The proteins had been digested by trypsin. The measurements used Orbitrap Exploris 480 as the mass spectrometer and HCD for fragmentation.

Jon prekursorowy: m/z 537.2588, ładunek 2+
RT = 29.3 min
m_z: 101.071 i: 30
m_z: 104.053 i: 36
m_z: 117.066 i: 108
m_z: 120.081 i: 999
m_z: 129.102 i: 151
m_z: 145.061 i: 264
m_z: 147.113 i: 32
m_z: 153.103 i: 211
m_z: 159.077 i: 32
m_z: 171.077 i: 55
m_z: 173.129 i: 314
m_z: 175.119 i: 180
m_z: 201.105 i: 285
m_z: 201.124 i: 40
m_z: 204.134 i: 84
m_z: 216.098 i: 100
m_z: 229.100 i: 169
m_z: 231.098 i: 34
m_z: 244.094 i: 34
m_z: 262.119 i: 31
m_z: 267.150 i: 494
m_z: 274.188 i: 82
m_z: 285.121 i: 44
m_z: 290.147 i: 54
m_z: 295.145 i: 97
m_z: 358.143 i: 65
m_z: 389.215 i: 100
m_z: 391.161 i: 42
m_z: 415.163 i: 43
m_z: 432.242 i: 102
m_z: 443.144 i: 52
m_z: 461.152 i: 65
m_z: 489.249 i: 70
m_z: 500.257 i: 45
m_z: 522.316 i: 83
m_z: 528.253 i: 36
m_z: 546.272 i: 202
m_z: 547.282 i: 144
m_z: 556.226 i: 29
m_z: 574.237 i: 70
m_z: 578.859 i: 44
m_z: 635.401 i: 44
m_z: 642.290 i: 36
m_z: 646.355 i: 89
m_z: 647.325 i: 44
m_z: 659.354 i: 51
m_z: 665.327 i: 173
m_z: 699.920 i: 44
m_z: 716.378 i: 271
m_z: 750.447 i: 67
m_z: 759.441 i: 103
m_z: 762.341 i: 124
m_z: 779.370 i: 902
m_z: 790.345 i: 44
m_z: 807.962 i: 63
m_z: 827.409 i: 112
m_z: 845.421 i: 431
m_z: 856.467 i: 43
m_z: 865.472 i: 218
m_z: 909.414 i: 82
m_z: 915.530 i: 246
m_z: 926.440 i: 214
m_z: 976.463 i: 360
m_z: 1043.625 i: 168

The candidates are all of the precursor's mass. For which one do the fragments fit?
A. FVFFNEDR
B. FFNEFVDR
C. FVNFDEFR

Answer B: FFNEFVDR.

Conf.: 99%
Interpreted peaks: [(175.12, "y1"), (290.15, "y2"), (389.22, "y3"), (665.33, "y5"), (779.37, "y6"), (926.44, "y7"), (295.15, "b2"), (762.34, "y6-NH3"), (909.41, "y7-NH3"), (267.15, "a2"), (528.25, "prec-H2O++"), (391.16, "internal FNE"), (120.08, "immonium F")]
Further peaks fit a co-eluting peptide: SGASIDDTELIKGVLVDKER, charge 4, m/z 537.04; its peaks: b2 145.06, b3 216.10, y4 547.28, y5 646.36, y6 759.44, y8 915.53, y9 1043.63